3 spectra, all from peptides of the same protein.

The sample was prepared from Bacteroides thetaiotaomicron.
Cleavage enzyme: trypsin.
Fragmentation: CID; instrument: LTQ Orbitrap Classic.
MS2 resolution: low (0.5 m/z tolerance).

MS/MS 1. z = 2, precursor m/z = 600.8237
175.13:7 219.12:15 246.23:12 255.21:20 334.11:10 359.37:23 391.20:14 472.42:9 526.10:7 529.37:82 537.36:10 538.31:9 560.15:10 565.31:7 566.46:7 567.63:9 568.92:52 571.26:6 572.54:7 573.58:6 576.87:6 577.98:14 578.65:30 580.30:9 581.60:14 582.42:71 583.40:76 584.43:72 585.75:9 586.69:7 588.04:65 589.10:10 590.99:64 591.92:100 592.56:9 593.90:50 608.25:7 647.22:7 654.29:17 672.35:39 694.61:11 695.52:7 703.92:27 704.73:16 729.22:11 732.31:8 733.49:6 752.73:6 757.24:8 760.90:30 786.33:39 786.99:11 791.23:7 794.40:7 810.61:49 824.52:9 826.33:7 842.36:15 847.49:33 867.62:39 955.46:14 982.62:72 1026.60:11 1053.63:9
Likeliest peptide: M[Oxidation]ADGPLAGLLAR
Confidence in the match: 0.99
Not ruled out: none
Peak labels:
591.92  prec-H2O(2+)
529.37  y5
583.40  b6-H2O or y6-NH3
982.62  y10
810.61  y8
867.62  y9
672.35  b7
359.37  y3
654.29  b7-H2O
219.12  b2
842.36  b9
391.20  b4
955.46  b10
246.23  y2
1026.60  b11
334.11  b3
472.42  y4
1053.63  y11
824.52  b9-H2O
175.13  y1

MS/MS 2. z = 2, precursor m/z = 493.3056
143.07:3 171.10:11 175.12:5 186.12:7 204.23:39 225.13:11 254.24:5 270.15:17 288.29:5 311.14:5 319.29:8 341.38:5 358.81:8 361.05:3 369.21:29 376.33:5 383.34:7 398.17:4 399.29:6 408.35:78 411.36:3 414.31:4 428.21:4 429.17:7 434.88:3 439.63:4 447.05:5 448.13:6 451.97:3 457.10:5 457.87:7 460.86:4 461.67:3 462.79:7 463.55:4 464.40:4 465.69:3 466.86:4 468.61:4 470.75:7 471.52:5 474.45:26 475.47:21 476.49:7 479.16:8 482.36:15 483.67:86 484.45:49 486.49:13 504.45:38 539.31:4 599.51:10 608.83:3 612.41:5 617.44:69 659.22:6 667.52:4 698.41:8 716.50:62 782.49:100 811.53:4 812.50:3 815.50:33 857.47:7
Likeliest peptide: AVVVIGKDGK
Confidence in the match: 0.99
Not ruled out: none
Peak labels:
782.49  b8
408.35  y8(2+)
617.44  y6
716.50  y7
204.23  y2
504.45  y5
815.50  y8
369.21  b4
270.15  b3
482.36  b5
171.10  b2
599.51  y6-H2O
319.29  y3
698.41  y7-H2O
186.12  y2-H2O
429.17  y4-H2O
341.38  a4
667.52  b7
539.31  b6
143.07  a2

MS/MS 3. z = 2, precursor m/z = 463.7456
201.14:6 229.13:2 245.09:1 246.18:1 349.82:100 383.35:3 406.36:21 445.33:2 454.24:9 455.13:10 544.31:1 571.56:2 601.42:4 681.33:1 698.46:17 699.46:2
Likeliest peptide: DLPFAHAR
Confidence in the match: 0.99
Not ruled out: none
Peak labels:
349.82  y6(2+)
406.36  y7(2+)
698.46  y6
454.24  y4
201.14  a2
601.42  y5
383.35  y3
699.46  y6 iso1
544.31  b5
246.18  y2

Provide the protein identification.
Thiol peroxidase (tpx, A0A0P0FKD8).

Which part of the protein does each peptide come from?
DLPFAHAR (85-92), MADGPLAGLLAR (121-132), AVVVIGKDGK (133-142).

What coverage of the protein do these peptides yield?
Residue count: 30 covered of 167 total (18%).